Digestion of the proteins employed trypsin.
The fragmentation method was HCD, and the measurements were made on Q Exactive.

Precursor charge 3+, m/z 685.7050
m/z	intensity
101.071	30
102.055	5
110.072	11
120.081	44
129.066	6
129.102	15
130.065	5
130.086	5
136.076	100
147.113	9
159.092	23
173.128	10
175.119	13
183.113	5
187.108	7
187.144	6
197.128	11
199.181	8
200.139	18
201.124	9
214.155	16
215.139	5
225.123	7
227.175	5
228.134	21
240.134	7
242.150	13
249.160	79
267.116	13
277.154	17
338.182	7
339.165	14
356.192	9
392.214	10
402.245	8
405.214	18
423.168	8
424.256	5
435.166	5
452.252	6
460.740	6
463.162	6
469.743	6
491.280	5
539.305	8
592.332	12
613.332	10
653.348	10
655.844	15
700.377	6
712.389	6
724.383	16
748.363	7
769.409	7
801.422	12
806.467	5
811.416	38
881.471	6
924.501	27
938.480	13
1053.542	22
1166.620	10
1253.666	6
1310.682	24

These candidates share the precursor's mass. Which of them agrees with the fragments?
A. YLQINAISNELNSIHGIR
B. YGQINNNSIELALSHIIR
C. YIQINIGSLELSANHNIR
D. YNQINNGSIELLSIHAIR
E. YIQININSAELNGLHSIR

Selected: C, YIQINIGSLELSANHNIR.

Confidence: very high
Ions assigned: 101.071 (Q immonium); 102.055 (E immonium); 110.072 (H immonium); 136.076 (Y immonium); 173.128 (internal SL-CO); 175.119 (y(1)); 183.113 (internal SL-H2O); 200.139 (internal IN-CO); 201.124 (internal SL); 214.155 (internal IQ-CO); 228.134 (internal IN); 242.150 (internal IQ); 249.160 (a(2)); 277.154 (b(2)); 356.192 (internal QIN); 402.245 (y(3)); 405.214 (b(3)); 539.305 (y(4)); 653.348 (y(5)); 655.844 (y(12)^2); 712.389 (y(13)^2); 724.383 (y(6)); 769.409 (y(14)^2); 811.416 (y(7)); 881.471 (y(16)-NH3^2); 924.501 (y(8)); 1053.542 (y(9)); 1166.620 (y(10)); 1253.666 (y(11)); 1310.682 (y(12))